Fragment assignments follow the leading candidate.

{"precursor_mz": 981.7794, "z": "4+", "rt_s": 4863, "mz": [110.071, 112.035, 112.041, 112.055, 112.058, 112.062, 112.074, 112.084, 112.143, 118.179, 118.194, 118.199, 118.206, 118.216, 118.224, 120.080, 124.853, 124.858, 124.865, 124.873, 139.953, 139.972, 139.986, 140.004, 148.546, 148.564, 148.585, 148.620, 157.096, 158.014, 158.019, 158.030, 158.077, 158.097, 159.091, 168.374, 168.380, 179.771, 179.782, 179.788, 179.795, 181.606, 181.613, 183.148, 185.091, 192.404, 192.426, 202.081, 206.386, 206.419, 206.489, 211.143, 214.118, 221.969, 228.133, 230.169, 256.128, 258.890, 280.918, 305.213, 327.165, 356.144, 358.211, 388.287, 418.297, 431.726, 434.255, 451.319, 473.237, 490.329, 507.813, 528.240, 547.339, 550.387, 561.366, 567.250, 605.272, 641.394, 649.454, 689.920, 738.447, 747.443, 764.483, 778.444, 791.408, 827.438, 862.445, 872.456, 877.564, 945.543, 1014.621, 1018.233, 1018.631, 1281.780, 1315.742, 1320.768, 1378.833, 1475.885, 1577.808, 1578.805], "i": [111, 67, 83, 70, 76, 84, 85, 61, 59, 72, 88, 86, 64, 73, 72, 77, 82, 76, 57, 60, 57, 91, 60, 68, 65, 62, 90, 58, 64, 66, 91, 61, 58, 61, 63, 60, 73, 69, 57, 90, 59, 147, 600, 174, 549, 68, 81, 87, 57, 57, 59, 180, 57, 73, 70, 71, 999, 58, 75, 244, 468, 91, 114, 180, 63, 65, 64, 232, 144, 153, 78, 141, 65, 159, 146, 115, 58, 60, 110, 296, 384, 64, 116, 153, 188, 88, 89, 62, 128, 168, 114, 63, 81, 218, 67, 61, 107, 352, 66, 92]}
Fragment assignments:
* 451.319 = y1
* 550.387 = y2
* 649.454 = y3
* 764.483 = y4
* 877.564 = y5
* 1014.621 = y6
* 507.813 = y6(2+)
* 1281.780 = y9
* 641.394 = y9(2+)
* 1378.833 = y10
* 689.920 = y10(2+)
* 1475.885 = y11
* 738.447 = y11(2+)
* 1018.631 = y14(2+)
* 1018.233 = y22(3+)
* 185.091 = b2
* 256.128 = b3
* 327.165 = b4
* 528.240 = b6
* 567.250 = b7-H2O
* 157.096 = a2
* 228.133 = a3
* 183.148 = internal-LP-CO
* 202.081 = internal-NS
* 211.143 = internal-LP
* 214.118 = internal-AAA
* 358.211 = internal-PLF
* 473.237 = internal-PLFD
* 490.329 = internal-GK(+304.21)
* 561.366 = internal-AGK(+304.21)
* 747.443 = internal-WAGK(+304.21)
* 945.543 = internal-PTWAGK(+304.21)
* 110.071 = imm. H
* 120.080 = imm. F
* 159.091 = imm. W
* 305.213 = intact tag
Likeliest peptide: (+42.01)-AAAANSGSSLPLFDC(+57.02)PTWAGK(+304.21)PPPGLHLDVVK(+304.21), good
Molecular formula: C166[13C]14H281N41[15N]4O50S
Calculated monoisotopic mass: 3923.0901 Da
Matched intensity: 55%
Protein: Nuclear inhibitor of protein phosphatase 1 (PPP1R8, Q12972)
Observed mass: 3923.088 Da

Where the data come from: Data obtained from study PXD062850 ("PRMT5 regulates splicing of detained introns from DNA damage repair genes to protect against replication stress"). The sample was prepared from Homo sapiens. Recorded for this sample: material: Merkel cell carcinoma cells. The peptides come from proteins digested with trypsin. These are HCD spectra acquired on Orbitrap Eclipse.